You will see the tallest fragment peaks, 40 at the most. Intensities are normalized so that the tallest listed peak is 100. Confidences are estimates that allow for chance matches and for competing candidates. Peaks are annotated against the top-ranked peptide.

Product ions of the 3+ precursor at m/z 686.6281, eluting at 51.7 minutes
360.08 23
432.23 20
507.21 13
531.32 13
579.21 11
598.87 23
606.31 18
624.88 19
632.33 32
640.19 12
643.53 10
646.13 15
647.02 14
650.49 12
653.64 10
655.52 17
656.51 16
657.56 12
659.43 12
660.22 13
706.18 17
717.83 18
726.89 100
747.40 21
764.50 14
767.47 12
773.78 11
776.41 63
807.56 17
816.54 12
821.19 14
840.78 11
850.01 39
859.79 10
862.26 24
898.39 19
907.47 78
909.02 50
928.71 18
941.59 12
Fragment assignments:
531.32	y4
632.33	y5 +T
747.40	y6 +D
862.26	y7 +D
726.89	y12++
776.41	y13++ +V
850.01	y14++ +F
907.47	y15++ +D
360.08	b3 +DED
507.21	b4 +F
606.31	b5 +V
598.87	b10++
764.50	b13++ +DDT
Suggested sequence: DEDFVGRDDFDDTDQLR [firm, 99%]
Mods: none; Formula: C85H124N24O36; Intensity explained: 53%; Backbone bonds with an ion: 8 of 16; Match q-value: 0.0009; Source protein: NEDD4 family-interacting protein 1 (Ndfip1, Q8R0W6); Organism: Mus musculus; Neutral mass: 2056.862 Da; Order not fixed by the main ion series: D1-E2, G6-F10, D14-R17

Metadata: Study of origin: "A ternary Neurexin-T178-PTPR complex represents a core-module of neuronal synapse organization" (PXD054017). The study's record names Mus musculus and Rattus norvegicus. Recorded for this sample: material: brain membrane fraction; treatment: affinity purification with anti-NRX1-3; method: Orbitrap Elite, CID top10. The protease here was trypsin. Which fragmentation method? CID. Expect fragment mass errors of up to 0.5 m/z.